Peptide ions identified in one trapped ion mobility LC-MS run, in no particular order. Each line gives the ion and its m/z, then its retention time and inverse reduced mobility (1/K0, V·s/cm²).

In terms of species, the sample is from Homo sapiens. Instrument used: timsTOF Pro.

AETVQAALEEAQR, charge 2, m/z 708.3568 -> 1/K0 1.002, RT 46.3 min
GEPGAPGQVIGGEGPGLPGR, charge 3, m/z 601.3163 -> 1/K0 0.880, RT 53.8 min
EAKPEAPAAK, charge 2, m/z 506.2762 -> 1/K0 0.851, RT 6.9 min
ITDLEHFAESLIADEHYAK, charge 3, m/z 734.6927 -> 1/K0 0.991, RT 85.5 min
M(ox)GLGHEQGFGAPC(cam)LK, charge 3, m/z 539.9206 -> 1/K0 0.802, RT 41.7 min
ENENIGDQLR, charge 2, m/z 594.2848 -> 1/K0 0.913, RT 32.1 min
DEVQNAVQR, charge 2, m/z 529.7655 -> 1/K0 0.866, RT 23.1 min
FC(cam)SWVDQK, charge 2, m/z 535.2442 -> 1/K0 0.866, RT 38.2 min
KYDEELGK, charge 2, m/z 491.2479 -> 1/K0 0.843, RT 15.8 min
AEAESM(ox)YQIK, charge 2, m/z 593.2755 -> 1/K0 0.921, RT 26.3 min
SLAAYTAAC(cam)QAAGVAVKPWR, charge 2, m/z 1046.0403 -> 1/K0 1.274, RT 65.0 min
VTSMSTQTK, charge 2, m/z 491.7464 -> 1/K0 0.826, RT 7.6 min
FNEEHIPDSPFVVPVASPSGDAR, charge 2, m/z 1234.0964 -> 1/K0 1.264, RT 71.0 min
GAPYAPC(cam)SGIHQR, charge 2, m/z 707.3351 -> 1/K0 1.029, RT 25.6 min
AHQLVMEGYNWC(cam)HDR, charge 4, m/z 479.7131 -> 1/K0 0.805, RT 41.4 min
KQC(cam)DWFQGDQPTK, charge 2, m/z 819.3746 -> 1/K0 1.045, RT 34.7 min